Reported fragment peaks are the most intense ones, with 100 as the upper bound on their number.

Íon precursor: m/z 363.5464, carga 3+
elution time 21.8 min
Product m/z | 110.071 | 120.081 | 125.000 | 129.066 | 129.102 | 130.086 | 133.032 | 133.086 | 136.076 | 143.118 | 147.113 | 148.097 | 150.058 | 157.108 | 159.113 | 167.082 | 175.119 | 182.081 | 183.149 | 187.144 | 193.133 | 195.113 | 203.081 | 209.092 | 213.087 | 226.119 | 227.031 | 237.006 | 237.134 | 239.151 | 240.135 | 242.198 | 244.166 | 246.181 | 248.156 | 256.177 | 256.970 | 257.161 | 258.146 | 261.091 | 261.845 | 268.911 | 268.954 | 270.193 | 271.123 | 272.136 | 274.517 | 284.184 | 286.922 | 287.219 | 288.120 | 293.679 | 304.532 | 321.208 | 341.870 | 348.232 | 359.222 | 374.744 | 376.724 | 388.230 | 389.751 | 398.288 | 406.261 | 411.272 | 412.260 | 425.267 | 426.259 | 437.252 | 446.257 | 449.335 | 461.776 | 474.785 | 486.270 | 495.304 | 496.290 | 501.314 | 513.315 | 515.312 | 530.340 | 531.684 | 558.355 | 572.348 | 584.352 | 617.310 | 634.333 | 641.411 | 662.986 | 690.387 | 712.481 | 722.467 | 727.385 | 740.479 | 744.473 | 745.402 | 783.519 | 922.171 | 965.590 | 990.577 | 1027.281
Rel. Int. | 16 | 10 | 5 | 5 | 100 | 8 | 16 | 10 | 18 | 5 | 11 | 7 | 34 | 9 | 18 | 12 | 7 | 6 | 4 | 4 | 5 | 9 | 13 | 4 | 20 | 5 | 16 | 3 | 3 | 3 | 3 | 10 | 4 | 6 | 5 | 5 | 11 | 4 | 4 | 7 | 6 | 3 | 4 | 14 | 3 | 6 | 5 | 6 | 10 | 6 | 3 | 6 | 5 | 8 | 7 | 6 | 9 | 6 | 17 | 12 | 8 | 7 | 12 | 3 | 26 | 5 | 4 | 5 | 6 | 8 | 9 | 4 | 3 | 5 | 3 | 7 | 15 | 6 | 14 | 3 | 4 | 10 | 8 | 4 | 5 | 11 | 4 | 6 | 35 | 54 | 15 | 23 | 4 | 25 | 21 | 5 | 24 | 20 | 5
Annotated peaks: 150.058 y1 +M, 270.193 b2 +RL, 398.288 b3 +K, 513.315 b4 +D, 257.161 b4 2+, 641.411 b5 +K, 321.208 b5 2+, 740.479 b6 +V, 406.261 b7 2+ +A, 261.091 y2-NH3, 495.304 b4-H2O, 496.290 b4-NH3, 248.156 b4-H2O 2+, 722.467 b6-H2O, 461.776 b8-NH3 2+, 242.198 a2, 712.481 a6
Suggested sequence: RLKDKVAQM (confidence 0.99)
Formula: C46H85N15O13S
Theoretical neutral mass: 1087.6172 Da
Cleavages seen: 7 of 8
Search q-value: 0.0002
Source protein: Calcium-binding and coiled-coil domain-containing protein 1 (CALCOCO1, Q9P1Z2)
Position in protein: 316-324
Taxon: Homo sapiens
Probably co-isolated: RVMKALVNR, 3+, precursor 362.89. Ions: 175.119 y1, 256.177 b2, 388.230 y3, 501.314 y4, 515.312 b4, 572.348 y5

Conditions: In terms of species, the sample is from Homo sapiens. A protease was not used on the sample before the peptides were measured. Data were collected on orbitrap.